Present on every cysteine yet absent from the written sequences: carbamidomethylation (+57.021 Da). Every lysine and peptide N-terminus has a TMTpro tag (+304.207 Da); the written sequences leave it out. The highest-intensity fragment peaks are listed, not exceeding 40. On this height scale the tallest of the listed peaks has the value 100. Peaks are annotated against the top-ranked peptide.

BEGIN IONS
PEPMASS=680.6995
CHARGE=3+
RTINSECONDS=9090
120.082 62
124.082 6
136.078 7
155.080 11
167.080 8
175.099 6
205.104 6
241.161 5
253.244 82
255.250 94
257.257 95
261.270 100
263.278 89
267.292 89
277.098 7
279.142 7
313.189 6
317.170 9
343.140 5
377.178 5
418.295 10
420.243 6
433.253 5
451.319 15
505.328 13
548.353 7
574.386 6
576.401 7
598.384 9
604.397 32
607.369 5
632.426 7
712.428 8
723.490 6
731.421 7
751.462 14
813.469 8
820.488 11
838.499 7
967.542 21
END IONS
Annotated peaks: 451.319 y1, 598.384 y2, 712.428 y3, 813.469 y4, 418.295 b1, 505.328 b2, 604.397 b3, 751.462 b4, 838.499 b5, 967.542 b6, 820.488 b5-H2O, 576.401 a3, 120.082 immonium F
Candidate peptides: {"LSVFSEMETNFK": "99%"}
PTMs: only the fixed ones
Elemental formula: C80[13C]14H148N16[15N]4O27S
Mass error: -6.3 ppm
Explained intensity: 24%
Backbone bonds with an ion: 10 of 11
Residues the ladder does not order: M7-E8

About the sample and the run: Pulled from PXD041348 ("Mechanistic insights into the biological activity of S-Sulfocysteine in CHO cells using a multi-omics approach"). The sample is from Cricetulus griseus. Sample details: run type: fraction series; strain: CHO-K1 GS; material: cells; extract: tryptic peptides, high pH reversed-phase fraction; fraction: fraction 3. Protease used: trypsin. These spectra were measured on timsTOF Pro.